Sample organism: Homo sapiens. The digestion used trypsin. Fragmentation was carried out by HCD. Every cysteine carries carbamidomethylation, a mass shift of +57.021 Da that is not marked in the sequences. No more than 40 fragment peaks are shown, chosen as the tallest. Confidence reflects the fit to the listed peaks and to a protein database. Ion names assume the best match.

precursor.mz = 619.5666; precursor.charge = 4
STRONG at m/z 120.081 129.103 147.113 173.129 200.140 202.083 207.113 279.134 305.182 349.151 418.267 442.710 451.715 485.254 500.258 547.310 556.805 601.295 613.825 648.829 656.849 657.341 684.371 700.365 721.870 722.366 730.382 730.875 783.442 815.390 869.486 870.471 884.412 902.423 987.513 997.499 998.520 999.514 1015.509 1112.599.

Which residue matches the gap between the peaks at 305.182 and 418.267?
Peak-to-peak difference 113.085; matches leucine or isoleucine (L/I), residue mass 113.084.

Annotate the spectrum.
147.113	y1
305.182	y3
418.267	y4
547.310	y5
684.371	y6
783.442	y7
870.471	y8
999.514	y9
500.258	y9++
1112.599	y10
556.805	y10++
613.825	y11++
657.341	y12++
730.875	y13++
601.295	b5
700.365	b6
815.390	b7
902.423	b8
451.715	b8++
1015.509	b9
129.103	y1-H2O
200.140	y2-H2O
648.829	y12-NH3++
721.870	y13-H2O++
722.366	y13-NH3++
884.412	b8-H2O
442.710	b8-H2O++
997.499	b9-H2O
987.513	a9
202.083	SN internal
349.151	FSN internal
120.081	imm(F)

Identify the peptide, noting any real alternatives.
TDRLDVDSLFSNIESVHQ(deam)ISAK 0.99

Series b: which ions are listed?
b5, b6, b7, b8 and b9.

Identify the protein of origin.
Rho guanine nucleotide exchange factor 38 (ARHGEF38, Q9NXL2), residues 129 to 150.

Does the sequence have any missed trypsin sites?
The peptide has 1, after R3.

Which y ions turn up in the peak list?
y1, y3, y4, y5, y6, y7, y8, y9, y10, y11, y12 and y13.